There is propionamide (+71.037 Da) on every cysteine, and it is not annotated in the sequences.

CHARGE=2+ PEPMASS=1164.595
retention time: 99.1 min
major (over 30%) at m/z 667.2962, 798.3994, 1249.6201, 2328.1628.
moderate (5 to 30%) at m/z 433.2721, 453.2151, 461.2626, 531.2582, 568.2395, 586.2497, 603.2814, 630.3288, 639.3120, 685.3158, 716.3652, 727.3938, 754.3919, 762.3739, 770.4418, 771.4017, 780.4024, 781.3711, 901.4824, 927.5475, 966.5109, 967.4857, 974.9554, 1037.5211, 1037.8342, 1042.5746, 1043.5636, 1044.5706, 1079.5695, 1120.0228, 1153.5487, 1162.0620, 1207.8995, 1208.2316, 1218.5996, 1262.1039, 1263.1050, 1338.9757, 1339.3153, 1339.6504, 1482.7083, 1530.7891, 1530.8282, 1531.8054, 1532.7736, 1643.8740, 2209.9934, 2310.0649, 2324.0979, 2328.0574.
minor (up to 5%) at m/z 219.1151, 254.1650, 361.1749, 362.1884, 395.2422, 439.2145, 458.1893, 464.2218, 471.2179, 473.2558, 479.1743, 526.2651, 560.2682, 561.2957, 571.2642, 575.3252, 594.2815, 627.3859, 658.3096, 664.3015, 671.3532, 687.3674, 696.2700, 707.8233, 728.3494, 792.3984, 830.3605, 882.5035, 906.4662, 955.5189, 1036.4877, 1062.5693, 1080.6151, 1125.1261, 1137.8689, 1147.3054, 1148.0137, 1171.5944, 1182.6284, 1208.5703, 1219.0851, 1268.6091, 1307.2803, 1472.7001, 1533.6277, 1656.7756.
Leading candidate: ENVQDVLPALPNPDDYFLLR (90%)
Formula: C106H162N26O33
Monoisotopic mass: 2327.1798 Da
Cleavages seen: 5 of 19
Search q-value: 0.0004
Precursor neutral mass: 2327.175 Da
Order taken from the database: E1-Q4, P8-L10, P11-R20
Annotation:
453.2151 → b(4)-H2O
471.2179 → b(4)
568.2395 → b(5)-H2O
586.2497 → b(5)
667.2962 → b(6)-H2O
685.3158 → b(6)
781.3711 → b(7)-NH3
798.3994 → b(7)
1079.5695 → b(10)
1249.6201 → y(10)
1530.7891 → y(13)
1643.8740 → y(14)

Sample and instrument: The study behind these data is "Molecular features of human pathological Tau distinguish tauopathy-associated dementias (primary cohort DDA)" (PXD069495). Taxonomy: Homo sapiens. Sample conditions: material: cerebral cortex; clinical group: Alzheimer disease; extract: sarkosyl-insoluble fraction. Digestion protease: trypsin. The instrument used was timsTOF Pro.